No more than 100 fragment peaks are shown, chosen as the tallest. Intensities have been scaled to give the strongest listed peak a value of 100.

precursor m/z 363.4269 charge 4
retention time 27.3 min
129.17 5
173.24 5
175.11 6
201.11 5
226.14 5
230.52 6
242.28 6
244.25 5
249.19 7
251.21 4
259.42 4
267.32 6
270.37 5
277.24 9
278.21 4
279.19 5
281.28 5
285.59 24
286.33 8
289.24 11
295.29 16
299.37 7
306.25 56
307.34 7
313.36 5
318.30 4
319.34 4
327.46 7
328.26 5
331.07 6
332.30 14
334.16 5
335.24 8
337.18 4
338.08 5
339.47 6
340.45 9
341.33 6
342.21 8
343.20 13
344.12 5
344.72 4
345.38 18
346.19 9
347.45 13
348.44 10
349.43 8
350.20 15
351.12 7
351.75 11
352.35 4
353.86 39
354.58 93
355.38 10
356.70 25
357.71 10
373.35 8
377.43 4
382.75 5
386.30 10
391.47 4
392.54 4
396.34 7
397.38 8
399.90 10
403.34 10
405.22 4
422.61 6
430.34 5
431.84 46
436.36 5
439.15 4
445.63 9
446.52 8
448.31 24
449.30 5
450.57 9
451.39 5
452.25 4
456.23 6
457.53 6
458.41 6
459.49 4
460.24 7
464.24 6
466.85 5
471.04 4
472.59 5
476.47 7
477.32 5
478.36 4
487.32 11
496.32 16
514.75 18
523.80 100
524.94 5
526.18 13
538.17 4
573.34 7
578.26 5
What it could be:
  DKSEEAKEEVMR | 0.99
Formula: C58H99N17O24S
Calculated mass: 1449.6770 Da
Precursor mass error: +1.1 ppm
Cleavages seen: 6 of 11
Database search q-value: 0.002
Protein match: Protein lap4 (CGI_10025025, K1QIL3)
Protein positions: 689-700
Residues whose order the peaks leave open: D1-E4, A6-K7
Identified fragments:
y1	175.11
b5^2+	295.29
y2	306.25
y5^2+	332.30
y3	405.22
y7^2+	431.84
b4	460.24
y8^2+	496.32
b9^2+	523.80

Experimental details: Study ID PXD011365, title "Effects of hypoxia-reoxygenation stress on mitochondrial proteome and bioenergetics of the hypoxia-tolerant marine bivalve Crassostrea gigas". In terms of species, the sample is from Magallana gigas. The peptides result from digestion with trypsin. Fragmentation technique: CID. Low-resolution MS/MS; allow 0.5 m/z on fragment masses.